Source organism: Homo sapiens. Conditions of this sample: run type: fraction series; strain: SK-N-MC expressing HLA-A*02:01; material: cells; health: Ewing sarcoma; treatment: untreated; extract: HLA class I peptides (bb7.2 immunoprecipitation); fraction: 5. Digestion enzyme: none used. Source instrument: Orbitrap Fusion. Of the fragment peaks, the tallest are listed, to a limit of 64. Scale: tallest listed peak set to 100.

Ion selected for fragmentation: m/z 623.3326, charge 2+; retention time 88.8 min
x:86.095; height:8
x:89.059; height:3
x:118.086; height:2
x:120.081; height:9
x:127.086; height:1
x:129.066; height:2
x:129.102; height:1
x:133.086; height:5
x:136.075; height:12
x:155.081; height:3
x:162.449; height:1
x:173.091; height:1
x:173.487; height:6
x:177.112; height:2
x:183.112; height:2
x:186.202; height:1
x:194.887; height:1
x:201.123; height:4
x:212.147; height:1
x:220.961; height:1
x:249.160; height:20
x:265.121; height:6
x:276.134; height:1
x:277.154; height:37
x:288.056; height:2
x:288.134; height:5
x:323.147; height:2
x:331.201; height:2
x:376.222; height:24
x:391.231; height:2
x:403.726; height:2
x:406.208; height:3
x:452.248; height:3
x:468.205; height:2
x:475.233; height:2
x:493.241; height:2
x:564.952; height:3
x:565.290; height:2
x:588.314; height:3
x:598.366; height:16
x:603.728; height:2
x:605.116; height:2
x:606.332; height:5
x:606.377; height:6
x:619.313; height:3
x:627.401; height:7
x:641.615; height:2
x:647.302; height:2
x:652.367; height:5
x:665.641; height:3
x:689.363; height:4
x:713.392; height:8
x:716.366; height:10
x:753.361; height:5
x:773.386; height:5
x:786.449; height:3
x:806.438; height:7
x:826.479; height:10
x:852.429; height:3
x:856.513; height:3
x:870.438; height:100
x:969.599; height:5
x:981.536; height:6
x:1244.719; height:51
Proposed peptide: YLVPGPPGSLM[+15.9949]V
Confidence: 0.99
Modified residues: oxidation on M11 | Chemical formula: C58H92N12O16S | Calculated monoisotopic mass: 1244.6475 Da | Error: +2.5 ppm | Matched intensity: 57% | Backbone bonds with an ion: 7 of 11 | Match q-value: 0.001 | Protein: Protein NYNRIN (NYNRIN, Q9P2P1) | Organism: Homo sapiens | Precursor neutral mass: 1244.651 Da
Peak labels: 118.086: y1 | 265.121: y2 | 619.313: y6 | 716.366: y7 | 773.386: y8 | 870.438: y9 | 277.154: b2 | 376.222: b3 | 981.536: b10 | 201.123: y2-CH4SO | 652.367: y7-CH4SO | 806.438: y9-CH4SO | 852.429: y9-H2O | 249.160: a2 | 127.086: internal PG-CO | 155.081: internal PG | 406.208: internal PGPPG | 452.248: internal PPGSL | 493.241: internal PGPPGS | 86.095: immonium L/I | 136.075: immonium Y